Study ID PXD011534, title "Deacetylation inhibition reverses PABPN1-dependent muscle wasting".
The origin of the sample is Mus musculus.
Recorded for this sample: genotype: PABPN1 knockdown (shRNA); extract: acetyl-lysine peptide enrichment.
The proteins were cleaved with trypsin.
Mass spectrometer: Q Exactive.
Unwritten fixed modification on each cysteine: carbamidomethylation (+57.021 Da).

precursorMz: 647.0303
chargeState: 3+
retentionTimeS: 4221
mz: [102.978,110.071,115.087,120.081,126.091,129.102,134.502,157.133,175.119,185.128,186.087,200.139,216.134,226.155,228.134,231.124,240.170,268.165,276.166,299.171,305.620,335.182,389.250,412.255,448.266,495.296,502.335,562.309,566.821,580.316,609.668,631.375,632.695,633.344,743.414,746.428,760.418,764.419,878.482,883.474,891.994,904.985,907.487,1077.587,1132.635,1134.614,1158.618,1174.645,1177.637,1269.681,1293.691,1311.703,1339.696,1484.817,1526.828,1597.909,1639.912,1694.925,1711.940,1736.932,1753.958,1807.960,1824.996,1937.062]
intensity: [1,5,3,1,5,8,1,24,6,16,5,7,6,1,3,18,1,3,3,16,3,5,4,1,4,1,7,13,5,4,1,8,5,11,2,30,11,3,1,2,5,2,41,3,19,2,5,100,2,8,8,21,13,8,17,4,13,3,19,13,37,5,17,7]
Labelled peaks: {"y9": 1174.645, "y7": 907.487, "y14": 1753.958, "b7-H2O": 746.428, "a2": 157.133, "y10": 1311.703, "y12": 1526.828, "y15": 1824.996, "b2": 185.128, "b3": 299.171, "y14-NH3": 1736.932, "y13": 1639.912, "y6": 760.418, "y5": 631.375, "y10-H2O": 1293.691, "int. NL-CO": 200.139, "y4": 502.335, "y1": 175.119, "int. SK": 216.134, "y15-NH3": 1807.960, "imm(H)": 110.071, "imm(K(ac)-NH3)": 126.091, "int. AN": 186.087, "y3": 389.250, "int. PK(ac)": 268.165, "y2": 276.166, "int. NL": 228.134, "y8": 1077.587, "int. PK(ac)-CO": 240.170, "imm(F)": 120.081, "b4": 412.255}
Top candidate: LANLSKHPK(ac)FEEILTR via the M+1 peak - near certain
Modified residues: acetylation on K9
Chemical formula: C88H144N24O25
Calculated mass: 1937.0734 Da
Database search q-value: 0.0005
From protein: Creatine kinase M-type (Ckm, P07310)
Location: 299-314
Species: Mus musculus
Measured neutral mass: 1938.069 Da (M+1 peak)